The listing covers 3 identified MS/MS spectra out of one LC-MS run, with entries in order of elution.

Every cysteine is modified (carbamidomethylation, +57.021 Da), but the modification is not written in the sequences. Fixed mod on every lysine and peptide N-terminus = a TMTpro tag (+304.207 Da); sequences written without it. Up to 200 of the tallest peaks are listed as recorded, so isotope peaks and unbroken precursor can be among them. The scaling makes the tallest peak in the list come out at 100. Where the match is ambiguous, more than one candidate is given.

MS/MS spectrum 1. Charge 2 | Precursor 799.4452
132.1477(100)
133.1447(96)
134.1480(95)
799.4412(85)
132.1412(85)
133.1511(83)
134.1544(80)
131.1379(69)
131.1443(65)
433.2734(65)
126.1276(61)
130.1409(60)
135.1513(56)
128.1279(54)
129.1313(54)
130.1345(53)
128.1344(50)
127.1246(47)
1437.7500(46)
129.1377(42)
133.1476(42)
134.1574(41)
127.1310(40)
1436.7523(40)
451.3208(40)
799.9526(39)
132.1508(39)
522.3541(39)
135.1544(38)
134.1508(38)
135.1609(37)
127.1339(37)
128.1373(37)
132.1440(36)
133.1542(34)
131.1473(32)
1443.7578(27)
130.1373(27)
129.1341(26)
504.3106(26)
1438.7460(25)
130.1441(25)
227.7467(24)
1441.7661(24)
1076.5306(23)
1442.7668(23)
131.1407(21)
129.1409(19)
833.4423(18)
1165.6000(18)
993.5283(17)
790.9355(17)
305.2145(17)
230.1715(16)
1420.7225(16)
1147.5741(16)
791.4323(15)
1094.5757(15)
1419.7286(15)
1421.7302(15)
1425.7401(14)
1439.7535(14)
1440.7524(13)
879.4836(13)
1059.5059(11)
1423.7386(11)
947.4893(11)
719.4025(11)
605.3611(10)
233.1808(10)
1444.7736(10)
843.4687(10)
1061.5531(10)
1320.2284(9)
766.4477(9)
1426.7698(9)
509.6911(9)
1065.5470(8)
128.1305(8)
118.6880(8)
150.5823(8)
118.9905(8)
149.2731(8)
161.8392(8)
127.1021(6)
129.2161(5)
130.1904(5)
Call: QATNNNEAK (prob. 99%)
PTMs: only the fixed ones; Precursor error: +2.6 ppm; Matched intensity: 81%; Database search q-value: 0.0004; Protein: Retinol dehydrogenase 10 (RDH10, Q8IZV5); Residues: 330-338; Order taken from the database: none
Annotated peaks: 451.3208: y1; 522.3541: y2; 879.4836: y5; 993.5283: y6; 1094.5757: y7; 433.2734: b1; 504.3106: b2; 605.3611: b3; 719.4025: b4; 833.4423: b5; 947.4893: b6; 1076.5306: b7; 1147.5741: b8; 1059.5059: b7-NH3; 790.9355: precursor-NH3^2+; 799.4412: precursor^2+; 305.2145: tag ion; 126.1276: tag reporter; 127.1246: tag reporter; 127.1310: tag reporter; 127.1339: tag reporter; 128.1279: tag reporter; 128.1305: tag reporter; 128.1344: tag reporter; 128.1373: tag reporter; 129.1313: tag reporter; 129.1341: tag reporter; 129.1377: tag reporter; 129.1409: tag reporter; 130.1345: tag reporter; 130.1373: tag reporter; 130.1409: tag reporter; 130.1441: tag reporter; 131.1379: tag reporter; 131.1407: tag reporter; 131.1443: tag reporter; 131.1473: tag reporter; 132.1412: tag reporter; 132.1440: tag reporter; 132.1477: tag reporter; 132.1508: tag reporter; 133.1447: tag reporter; 133.1476: tag reporter; 133.1511: tag reporter; 133.1542: tag reporter; 134.1480: tag reporter; 134.1508: tag reporter; 134.1544: tag reporter; 134.1574: tag reporter; 135.1513: tag reporter; 135.1544: tag reporter; 135.1609: tag reporter; 791.4323: precursor-NH3^2+ iso1

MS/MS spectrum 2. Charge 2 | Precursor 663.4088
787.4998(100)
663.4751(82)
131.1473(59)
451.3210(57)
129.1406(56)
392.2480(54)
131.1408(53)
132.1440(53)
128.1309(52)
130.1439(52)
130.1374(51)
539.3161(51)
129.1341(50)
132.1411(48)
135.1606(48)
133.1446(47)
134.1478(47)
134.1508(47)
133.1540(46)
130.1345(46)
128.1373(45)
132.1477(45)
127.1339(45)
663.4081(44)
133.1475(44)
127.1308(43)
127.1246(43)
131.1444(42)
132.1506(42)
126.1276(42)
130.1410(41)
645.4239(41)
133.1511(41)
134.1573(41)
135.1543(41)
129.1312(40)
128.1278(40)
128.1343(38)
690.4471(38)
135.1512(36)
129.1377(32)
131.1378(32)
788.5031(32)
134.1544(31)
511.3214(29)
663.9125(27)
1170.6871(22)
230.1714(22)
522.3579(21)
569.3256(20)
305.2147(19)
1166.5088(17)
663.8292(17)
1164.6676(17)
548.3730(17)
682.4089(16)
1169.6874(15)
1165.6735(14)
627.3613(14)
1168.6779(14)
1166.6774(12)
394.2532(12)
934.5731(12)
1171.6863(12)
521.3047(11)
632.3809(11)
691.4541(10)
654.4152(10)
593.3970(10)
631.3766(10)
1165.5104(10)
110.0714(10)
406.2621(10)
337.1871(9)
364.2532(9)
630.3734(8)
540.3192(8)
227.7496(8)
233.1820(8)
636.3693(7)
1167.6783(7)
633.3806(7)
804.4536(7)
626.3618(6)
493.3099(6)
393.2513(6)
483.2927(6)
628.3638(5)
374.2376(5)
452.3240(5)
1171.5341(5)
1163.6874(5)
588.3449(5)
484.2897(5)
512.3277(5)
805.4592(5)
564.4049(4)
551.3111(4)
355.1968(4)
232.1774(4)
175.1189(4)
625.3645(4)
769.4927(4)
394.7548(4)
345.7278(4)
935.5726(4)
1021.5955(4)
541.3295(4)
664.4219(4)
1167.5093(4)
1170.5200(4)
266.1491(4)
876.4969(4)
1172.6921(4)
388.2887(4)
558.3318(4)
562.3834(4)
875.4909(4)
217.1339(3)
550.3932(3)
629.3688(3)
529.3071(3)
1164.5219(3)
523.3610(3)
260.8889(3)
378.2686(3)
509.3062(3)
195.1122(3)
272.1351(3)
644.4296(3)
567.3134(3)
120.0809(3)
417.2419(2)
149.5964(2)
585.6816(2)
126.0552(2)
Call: SFPPAAK (prob. 99%)
PTMs: only the fixed ones; Precursor error: +2.3 ppm; Matched intensity: 78%; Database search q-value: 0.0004; Protein: DNA ligase 3 (LIG3, P49916); Residues: 363-369; Order taken from the database: none
Annotated peaks: 451.3210: y1; 522.3579: y2; 593.3970: y3; 690.4471: y4; 345.7278: y4^2+; 787.4998: y5; 394.2532: y5^2+; 934.5731: y6; 392.2480: b1; 539.3161: b2; 636.3693: b3; 804.4536: b5; 875.4909: b6; 521.3047: b2-H2O; 364.2532: a1; 511.3214: a2; 663.4081: precursor^2+; 195.1122: internal PP; 266.1491: internal PPA; 337.1871: internal PPAA; 120.0809: immonium F; 305.2147: tag ion; 126.1276: tag reporter; 127.1246: tag reporter; 127.1308: tag reporter; 127.1339: tag reporter; 128.1278: tag reporter; 128.1309: tag reporter; 128.1343: tag reporter; 128.1373: tag reporter; 129.1312: tag reporter; 129.1341: tag reporter; 129.1377: tag reporter; 129.1406: tag reporter; 130.1345: tag reporter; 130.1374: tag reporter; 130.1410: tag reporter; 130.1439: tag reporter; 131.1378: tag reporter; 131.1408: tag reporter; 131.1444: tag reporter; 131.1473: tag reporter; 132.1411: tag reporter; 132.1440: tag reporter; 132.1477: tag reporter; 132.1506: tag reporter; 133.1446: tag reporter; 133.1475: tag reporter; 133.1511: tag reporter; 133.1540: tag reporter; 134.1478: tag reporter; 134.1508: tag reporter; 134.1544: tag reporter; 134.1573: tag reporter; 135.1512: tag reporter; 135.1543: tag reporter; 135.1606: tag reporter; 393.2513: b1 iso1; 394.7548: y5^2+ iso1; 452.3240: y1 iso1; 512.3277: a2 iso1; 523.3610: y2 iso1; 540.3192: b2 iso1; 663.9125: precursor^2+ iso1; 691.4541: y4 iso1; 788.5031: y5 iso1; 805.4592: b5 iso1; 876.4969: b6 iso1; 935.5726: y6 iso1

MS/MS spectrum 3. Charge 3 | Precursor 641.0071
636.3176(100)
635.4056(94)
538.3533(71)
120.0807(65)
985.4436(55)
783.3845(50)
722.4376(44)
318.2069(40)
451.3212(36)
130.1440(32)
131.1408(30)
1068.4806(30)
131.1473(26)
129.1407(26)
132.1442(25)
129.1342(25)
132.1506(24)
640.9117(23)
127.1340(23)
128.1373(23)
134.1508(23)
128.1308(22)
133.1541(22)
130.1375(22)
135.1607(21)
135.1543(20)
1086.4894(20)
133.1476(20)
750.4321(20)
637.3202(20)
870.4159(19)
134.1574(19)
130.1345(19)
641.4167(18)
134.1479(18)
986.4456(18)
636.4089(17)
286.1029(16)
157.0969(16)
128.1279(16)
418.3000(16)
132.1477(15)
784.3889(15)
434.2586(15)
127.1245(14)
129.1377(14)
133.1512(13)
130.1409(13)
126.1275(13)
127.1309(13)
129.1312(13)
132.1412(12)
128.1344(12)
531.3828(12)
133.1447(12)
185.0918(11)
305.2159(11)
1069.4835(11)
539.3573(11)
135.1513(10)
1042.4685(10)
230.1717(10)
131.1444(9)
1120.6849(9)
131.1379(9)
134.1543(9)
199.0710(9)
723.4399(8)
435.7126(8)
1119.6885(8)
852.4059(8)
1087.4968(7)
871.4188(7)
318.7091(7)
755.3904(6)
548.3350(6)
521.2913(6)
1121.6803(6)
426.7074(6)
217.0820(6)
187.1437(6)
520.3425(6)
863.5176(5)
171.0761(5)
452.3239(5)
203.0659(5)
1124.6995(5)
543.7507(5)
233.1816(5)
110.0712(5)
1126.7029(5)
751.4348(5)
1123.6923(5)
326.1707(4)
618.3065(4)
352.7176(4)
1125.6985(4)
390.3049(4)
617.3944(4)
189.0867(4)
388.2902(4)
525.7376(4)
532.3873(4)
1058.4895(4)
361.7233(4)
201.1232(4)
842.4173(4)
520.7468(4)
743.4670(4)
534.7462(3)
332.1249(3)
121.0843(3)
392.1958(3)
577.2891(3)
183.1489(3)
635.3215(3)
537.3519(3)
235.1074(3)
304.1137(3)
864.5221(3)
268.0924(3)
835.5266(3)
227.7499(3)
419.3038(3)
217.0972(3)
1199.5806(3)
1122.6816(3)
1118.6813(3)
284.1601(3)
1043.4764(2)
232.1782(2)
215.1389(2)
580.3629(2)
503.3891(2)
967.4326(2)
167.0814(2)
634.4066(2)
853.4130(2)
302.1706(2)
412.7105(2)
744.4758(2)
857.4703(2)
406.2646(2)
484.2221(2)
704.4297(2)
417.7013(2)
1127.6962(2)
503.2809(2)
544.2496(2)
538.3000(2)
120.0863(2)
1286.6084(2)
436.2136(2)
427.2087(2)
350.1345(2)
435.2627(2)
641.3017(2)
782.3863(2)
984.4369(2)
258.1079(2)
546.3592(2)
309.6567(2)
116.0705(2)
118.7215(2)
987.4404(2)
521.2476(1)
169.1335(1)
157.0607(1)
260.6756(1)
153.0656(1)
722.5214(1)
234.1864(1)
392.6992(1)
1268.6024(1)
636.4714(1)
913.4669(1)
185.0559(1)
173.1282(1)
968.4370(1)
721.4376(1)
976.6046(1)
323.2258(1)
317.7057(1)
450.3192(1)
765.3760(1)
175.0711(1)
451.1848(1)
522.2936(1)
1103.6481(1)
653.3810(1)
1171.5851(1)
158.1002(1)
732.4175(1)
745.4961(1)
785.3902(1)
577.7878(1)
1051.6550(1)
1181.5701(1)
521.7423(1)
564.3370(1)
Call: ESDFSDTLSPSK (prob. 99%)
PTMs: only the fixed ones; Precursor error: +1.1 ppm; Matched intensity: 82%; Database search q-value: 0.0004; Protein: Sarcolemmal membrane-associated protein (SLMAP, Q14BN4); Residues: 444-455; Order taken from the database: none
Annotated peaks: 451.3212: y1; 538.3533: y2; 635.4056: y3; 318.2069: y3^2+; 722.4376: y4; 361.7233: y4^2+; 835.5266: y5; 434.2586: b1; 521.2913: b2; 636.3176: b3; 783.3845: b4; 870.4159: b5; 985.4436: b6; 1086.4894: b7; 1199.5806: b8; 1286.6084: b9; 520.3425: y2-H2O; 260.6756: y2-H2O^2+; 617.3944: y3-H2O; 704.4297: y4-H2O; 352.7176: y4-H2O^2+; 503.2809: b2-H2O; 618.3065: b3-H2O; 765.3760: b4-H2O; 852.4059: b5-H2O; 967.4326: b6-H2O; 1068.4806: b7-H2O; 1181.5701: b8-H2O; 1268.6024: b9-H2O; 406.2646: a1; 755.3904: a4; 1171.5851: a8; 157.0969: internal SP-CO; 167.0814: internal SP-H2O; 173.1282: internal LS-CO; 175.0711: internal SD-CO; 185.0559: internal SD-H2O; 185.0918: internal SP; 187.1437: internal TL-CO; 189.0867: internal DT-CO; 199.0710: internal DT-H2O; 201.1232: internal LS; 203.0659: internal SD; 215.1389: internal TL; 217.0820: internal DT; 217.0972: internal FS-H2O; 235.1074: internal FS; 284.1601: internal TLS-H2O; 286.1029: internal SDT-H2O; 302.1706: internal TLS; 304.1137: internal SDT; 332.1249: internal SDF-H2O; 350.1345: internal SDF; 451.1848: internal FSDT; 120.0807: immonium F; 305.2159: tag ion; 126.1275: tag reporter; 127.1245: tag reporter; 127.1309: tag reporter; 127.1340: tag reporter; 128.1279: tag reporter; 128.1308: tag reporter; 128.1344: tag reporter; 128.1373: tag reporter; 129.1312: tag reporter; 129.1342: tag reporter; 129.1377: tag reporter; 129.1407: tag reporter; 130.1345: tag reporter; 130.1375: tag reporter; 130.1409: tag reporter; 130.1440: tag reporter; 131.1379: tag reporter; 131.1408: tag reporter; 131.1444: tag reporter; 131.1473: tag reporter; 132.1412: tag reporter; 132.1442: tag reporter; 132.1477: tag reporter; 132.1506: tag reporter; 133.1447: tag reporter; 133.1476: tag reporter; 133.1512: tag reporter; 133.1541: tag reporter; 134.1479: tag reporter; 134.1508: tag reporter; 134.1543: tag reporter; 134.1574: tag reporter; 135.1513: tag reporter; 135.1543: tag reporter; 135.1607: tag reporter; 121.0843: immonium F iso1; 158.1002: internal SP-CO iso1; 318.7091: y3^2+ iso1; 435.2627: b1 iso1; 452.3239: y1 iso1; 522.2936: b2 iso1; 539.3573: y2 iso1; 636.4089: y3 iso1; 637.3202: b3 iso1; 723.4399: y4 iso1; 784.3889: b4 iso1; 785.3902: b4 iso2; 853.4130: b5-H2O iso1; 871.4188: b5 iso1; 968.4370: b6-H2O iso1; 986.4456: b6 iso1; 987.4404: b6 iso2; 1069.4835: b7-H2O iso1; 1087.4968: b7 iso1

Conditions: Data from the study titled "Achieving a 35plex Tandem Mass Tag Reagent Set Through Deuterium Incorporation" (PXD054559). The sample comes from Homo sapiens. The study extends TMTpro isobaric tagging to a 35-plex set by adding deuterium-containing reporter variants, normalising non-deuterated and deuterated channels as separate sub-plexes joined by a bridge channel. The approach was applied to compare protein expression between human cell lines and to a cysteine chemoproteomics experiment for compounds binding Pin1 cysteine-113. Cell lysis in 8 M urea/EPPS, reduction (TCEP), alkylation (iodoacetamide), chloroform-methanol precipitation, Lys-C/trypsin digestion, TMTpro/TMTproD labelling with bridge channel, pooling, Sep-Pak desalting; Orbitrap Exploris 480 / Eclipse LC-MS/MS. Conditions of this sample: material: cells. Digestion protease: trypsin. The method of fragmentation was HCD.